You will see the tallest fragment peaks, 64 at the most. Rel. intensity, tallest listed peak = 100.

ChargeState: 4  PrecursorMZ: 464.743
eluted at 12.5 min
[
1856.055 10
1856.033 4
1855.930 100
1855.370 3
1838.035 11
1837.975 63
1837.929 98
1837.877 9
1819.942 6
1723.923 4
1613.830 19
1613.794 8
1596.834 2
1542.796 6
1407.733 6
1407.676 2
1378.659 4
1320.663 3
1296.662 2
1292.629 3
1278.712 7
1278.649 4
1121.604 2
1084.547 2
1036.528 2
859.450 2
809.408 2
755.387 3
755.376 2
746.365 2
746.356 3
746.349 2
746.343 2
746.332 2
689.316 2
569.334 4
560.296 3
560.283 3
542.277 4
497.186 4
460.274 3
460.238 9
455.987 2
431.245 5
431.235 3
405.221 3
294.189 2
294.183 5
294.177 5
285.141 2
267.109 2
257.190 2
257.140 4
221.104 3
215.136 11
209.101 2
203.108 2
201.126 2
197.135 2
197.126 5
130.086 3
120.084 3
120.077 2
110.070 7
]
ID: EIAHRFKDLGEEHFK
Conf.: 0.99
Molecular formula: C84H126N24O24 | Bond coverage: 9 of 14 | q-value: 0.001 | Measured neutral mass: 1854.943 Da
Assigned peaks:
- imm H, 110.070
- y1-NH3, 130.086
- b5^3, 203.108
- a2, 215.136
- y2, 294.183
- y3, 431.245
- parent-H2O^4, 460.238
- y4-H2O, 542.277
- y4, 560.283
- y5, 689.316
- y6, 746.349
- y7, 859.450
- y9-H2O, 1084.547
- b11-H2O, 1278.649
- b11, 1296.662
- b12-H2O, 1407.676
- y12, 1542.796
- y13-NH3, 1596.834
- y13, 1613.830
- parent, 1855.930

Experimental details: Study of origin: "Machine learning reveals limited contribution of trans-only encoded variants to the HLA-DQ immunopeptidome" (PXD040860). The sample under study is from Homo sapiens. Sample conditions: run type: fraction series; strain: IHW09023; material: HLA-homozygous B lymphoblastoid cells; medium: RPMI with 15% fetal bovine serum and sodium pyruvate; extract: HLA-DQ-bound peptides (SPVL3 antibody affinity eluate); fraction: RP-HPLC fraction 19. No protease was added before measurement. The experiment used TripleTOF 5600 as its mass spectrometer.